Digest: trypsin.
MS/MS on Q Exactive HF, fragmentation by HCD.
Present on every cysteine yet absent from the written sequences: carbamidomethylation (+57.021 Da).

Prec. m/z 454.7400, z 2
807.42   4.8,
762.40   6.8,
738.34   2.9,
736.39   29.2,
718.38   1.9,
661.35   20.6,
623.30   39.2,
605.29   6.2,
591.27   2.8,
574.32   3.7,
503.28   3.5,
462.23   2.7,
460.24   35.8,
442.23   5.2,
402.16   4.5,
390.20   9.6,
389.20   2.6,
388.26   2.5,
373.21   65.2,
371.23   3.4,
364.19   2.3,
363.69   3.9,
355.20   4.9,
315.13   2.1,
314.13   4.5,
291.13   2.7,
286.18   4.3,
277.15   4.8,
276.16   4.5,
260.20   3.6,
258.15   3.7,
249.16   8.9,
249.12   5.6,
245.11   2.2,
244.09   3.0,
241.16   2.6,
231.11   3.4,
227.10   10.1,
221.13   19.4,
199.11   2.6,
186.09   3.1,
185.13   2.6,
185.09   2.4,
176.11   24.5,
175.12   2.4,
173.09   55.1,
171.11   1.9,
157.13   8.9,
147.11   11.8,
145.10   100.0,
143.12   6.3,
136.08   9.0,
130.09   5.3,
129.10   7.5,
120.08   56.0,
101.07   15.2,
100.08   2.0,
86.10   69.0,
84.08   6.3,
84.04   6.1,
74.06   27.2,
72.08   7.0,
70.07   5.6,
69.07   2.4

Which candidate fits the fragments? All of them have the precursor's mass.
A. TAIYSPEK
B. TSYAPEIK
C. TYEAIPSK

A fits best.

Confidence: firm
Fragment ions:
mz,ion
147.11,y1
276.16,y2
373.21,y3
460.24,y4
623.30,y5
736.39,y6
807.42,y7
173.09,b2
286.18,b3
129.10,y1-H2O
130.09,y1-NH3
258.15,y2-H2O
355.20,y3-H2O
442.23,y4-H2O
605.29,y5-H2O
718.38,y6-H2O
74.06,a1
145.10,a2
157.13,AI-CO internal
185.09,SP internal
185.13,AI internal
199.11,PE-CO internal
227.10,PE internal
249.16,IY-CO internal
277.15,IY internal
314.13,SPE internal
364.19,IYS internal
70.07,immonium P
84.04,immonium E-H2O
84.08,immonium K-NH3
86.10,immonium L/I
136.08,immonium Y
Another precursor seems to contribute: FTSADQLK/2 at m/z 455.24, with b2 249.12, y2 260.20, y3 388.26, y4 503.28, y5 574.32, y6 661.35, y7 762.40